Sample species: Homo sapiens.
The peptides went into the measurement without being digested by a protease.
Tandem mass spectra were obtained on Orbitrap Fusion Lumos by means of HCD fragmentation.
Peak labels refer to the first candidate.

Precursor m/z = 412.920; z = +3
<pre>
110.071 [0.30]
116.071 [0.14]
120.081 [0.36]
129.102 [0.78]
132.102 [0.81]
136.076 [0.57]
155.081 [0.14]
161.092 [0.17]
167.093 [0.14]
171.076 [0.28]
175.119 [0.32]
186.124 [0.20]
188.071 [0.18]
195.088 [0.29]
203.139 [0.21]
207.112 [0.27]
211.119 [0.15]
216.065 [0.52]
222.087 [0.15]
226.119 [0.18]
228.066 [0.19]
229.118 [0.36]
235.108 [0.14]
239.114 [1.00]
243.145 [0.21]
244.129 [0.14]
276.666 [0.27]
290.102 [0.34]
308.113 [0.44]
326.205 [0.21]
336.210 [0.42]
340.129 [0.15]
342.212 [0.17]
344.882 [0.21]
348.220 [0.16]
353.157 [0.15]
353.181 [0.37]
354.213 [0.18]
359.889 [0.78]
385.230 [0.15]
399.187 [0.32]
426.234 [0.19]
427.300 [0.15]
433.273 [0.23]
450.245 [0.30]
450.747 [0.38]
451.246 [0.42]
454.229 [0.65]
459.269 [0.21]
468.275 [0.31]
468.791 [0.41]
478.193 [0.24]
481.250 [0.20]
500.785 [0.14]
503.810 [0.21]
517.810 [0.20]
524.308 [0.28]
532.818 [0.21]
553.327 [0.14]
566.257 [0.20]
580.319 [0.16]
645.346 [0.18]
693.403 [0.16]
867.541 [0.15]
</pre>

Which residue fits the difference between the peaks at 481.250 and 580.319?
The gap is 99.069, which matches valine (V), residue mass 99.068.

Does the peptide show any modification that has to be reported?
No, none.

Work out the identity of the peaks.
132.102 y1 +L; 203.139 y2 +A; 239.114 b2 +TH; 353.157 b3 +N; 481.250 b4 +K; 580.319 b5 +V; 693.403 b6 +L; 468.275 b8 2+ +KN; 517.810 b9 2+ +V; 553.327 b10 2+ +A; 459.269 b8-H2O 2+; 211.119 a2; 342.212 int NKV; 110.071 imm H

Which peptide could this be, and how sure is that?
THNKVLKNVAL
Confidence: 0.99
Lower-ranked matches: none

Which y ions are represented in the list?
y1 and y2.

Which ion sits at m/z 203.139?
m/z 203.139 is due to y2, that is, the last 2 residues (AL), charge 1+.